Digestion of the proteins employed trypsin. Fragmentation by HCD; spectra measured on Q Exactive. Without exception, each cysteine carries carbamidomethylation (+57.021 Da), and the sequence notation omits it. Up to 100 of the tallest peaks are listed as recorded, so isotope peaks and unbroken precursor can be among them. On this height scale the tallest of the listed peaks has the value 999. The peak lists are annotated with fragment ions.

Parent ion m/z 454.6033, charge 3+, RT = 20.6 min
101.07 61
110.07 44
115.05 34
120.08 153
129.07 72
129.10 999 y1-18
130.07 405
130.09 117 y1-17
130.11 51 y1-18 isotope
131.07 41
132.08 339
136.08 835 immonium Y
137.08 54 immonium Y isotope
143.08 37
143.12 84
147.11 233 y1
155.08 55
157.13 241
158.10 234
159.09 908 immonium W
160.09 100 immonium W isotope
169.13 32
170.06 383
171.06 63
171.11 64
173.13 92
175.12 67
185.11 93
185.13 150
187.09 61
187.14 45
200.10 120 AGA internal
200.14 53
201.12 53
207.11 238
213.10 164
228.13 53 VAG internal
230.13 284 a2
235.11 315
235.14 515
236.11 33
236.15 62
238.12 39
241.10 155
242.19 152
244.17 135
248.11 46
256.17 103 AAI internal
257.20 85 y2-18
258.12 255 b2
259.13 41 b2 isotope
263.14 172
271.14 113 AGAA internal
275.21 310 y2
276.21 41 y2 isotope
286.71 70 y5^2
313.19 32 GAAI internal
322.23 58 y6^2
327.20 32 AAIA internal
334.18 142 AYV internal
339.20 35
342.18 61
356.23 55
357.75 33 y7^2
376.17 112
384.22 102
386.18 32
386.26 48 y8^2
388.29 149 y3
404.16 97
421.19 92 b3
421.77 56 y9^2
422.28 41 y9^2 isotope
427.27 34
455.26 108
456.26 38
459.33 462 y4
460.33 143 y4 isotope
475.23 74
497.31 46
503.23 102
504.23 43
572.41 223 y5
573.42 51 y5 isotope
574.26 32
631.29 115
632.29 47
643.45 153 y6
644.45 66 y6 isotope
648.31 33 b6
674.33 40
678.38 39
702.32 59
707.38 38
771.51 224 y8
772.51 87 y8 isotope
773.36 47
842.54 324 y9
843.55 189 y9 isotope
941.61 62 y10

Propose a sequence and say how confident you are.
  WAYVAGAAIAIKK | 99%

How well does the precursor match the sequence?
theoretical_mz=454.6028; error=+1.0 ppm.

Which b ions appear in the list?
b2, b3 and b6.